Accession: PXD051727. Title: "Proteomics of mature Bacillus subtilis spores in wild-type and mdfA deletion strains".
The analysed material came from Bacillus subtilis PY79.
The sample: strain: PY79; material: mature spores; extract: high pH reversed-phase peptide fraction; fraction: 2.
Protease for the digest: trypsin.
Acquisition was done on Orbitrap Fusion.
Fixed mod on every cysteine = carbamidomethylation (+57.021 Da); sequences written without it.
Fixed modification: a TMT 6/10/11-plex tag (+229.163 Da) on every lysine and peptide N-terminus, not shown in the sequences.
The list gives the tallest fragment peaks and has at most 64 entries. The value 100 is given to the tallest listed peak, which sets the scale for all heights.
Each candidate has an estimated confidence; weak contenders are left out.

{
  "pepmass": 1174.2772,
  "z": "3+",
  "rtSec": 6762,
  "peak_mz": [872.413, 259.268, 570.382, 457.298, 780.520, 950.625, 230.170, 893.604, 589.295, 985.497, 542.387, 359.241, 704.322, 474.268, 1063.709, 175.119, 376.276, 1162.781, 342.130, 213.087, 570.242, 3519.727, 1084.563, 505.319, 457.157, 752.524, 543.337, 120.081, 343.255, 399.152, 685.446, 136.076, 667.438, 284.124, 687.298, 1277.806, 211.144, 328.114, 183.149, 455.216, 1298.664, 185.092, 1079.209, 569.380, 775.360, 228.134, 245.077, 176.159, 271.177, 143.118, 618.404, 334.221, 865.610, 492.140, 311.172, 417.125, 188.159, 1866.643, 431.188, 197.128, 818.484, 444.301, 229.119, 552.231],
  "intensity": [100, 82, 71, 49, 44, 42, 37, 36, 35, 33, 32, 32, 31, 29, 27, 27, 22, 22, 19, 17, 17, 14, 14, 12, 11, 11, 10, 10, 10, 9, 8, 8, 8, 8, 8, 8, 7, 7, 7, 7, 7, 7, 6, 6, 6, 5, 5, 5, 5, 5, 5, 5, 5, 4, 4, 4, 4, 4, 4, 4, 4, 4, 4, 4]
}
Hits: {"LNIPIIGIVDTNCDPDEIDVVIPAN[Deamidated]DDAIR via the M+1 peak": 0.85}
Chemical formula: C150[13C]4H252N37[15N]O53S; Intensity explained: 79%; Cleavages seen: 20 of 29; Protein: Small ribosomal subunit protein uS2 (rpsB, P21464); Residues: 179-208; Precursor neutral mass: 3519.810 Da (M+1 peak); Order not fixed by the main ion series: T11-I18, D19-V20, A28-I29
Peak assignments: {"y1": 175.12, "y3": 359.24, "y4": 474.27, "y5": 589.30, "y6": 704.32, "y7": 775.36, "y8": 872.41, "y9": 985.50, "y10": 1084.56, "y12": 1298.66, "b1": 343.26, "b2": 457.30, "b3": 570.38, "b4": 667.44, "b5": 780.52, "b6": 893.60, "b7": 950.63, "b8": 1063.71, "b9": 1162.78, "b10": 1277.81, "y2-NH3": 271.18, "y6-NH3": 687.30, "a3": 542.39, "a5": 752.52, "a6": 865.61, "int(IP-CO)": 183.15, "int(DP-CO)": 185.09, "int(IP)": 211.14, "int(DP)": 213.09, "int(NI)": 228.13, "int(ID)": 229.12, "int(DE)": 245.08, "int(PAN[Deamidated])": 284.12, "int(DPD)": 328.11, "int(PDE)": 342.13, "int(PAN[Deamidated]D)": 399.15, "int(AN[Deamidated]DD)": 417.13, "int(PDEI)": 455.22, "int(DPDE)": 457.16, "int(PDEID)": 570.24, "cleaved tag": 230.17}